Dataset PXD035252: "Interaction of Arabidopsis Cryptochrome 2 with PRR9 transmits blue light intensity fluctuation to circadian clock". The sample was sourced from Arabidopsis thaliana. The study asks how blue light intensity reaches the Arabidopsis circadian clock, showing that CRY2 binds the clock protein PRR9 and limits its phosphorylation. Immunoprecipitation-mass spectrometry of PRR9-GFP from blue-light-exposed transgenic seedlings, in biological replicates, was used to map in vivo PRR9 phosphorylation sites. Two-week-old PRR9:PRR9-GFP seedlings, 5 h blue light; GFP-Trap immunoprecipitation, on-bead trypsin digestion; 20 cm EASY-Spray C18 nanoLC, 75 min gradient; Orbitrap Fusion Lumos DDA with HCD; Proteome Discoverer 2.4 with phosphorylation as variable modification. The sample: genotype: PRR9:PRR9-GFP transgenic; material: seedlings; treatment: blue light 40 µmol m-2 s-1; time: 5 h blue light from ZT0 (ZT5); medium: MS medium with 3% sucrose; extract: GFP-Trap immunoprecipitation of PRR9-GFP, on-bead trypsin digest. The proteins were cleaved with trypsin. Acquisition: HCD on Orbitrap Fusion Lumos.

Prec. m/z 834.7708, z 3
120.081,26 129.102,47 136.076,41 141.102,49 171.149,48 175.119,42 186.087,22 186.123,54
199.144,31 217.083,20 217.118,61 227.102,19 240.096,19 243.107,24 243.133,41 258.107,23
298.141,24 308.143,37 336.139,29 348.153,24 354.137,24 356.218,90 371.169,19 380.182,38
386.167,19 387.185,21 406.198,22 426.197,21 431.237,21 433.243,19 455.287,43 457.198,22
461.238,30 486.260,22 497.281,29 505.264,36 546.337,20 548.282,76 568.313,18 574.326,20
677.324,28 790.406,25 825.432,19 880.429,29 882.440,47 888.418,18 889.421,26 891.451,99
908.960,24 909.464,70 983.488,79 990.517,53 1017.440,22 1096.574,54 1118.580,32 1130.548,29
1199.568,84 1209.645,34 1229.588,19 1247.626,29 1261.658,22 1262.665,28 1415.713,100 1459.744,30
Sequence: [Carbamidomethyl]-KLQQEQFKPAEQVTLEPFER (prob. 65%); KLQQE[Carbamidomethyl]QFKPAEQVTLEPFER (prob. 5%); something else (prob. 30%)
Same sequence; the site is what is uncertain.
Peak identities (best match):
1415.713 y12+
891.451 y7+
548.282 y4+
186.123 b1+
990.517 y8+
141.102 b2-H2O++
175.119 y1+
1118.580 y9+
1247.626 y10+
677.324 y5+
120.081 immonium F
790.406 y6+
298.141 int(PAE)
426.197 int(PAEQ)
386.167 int(QQE)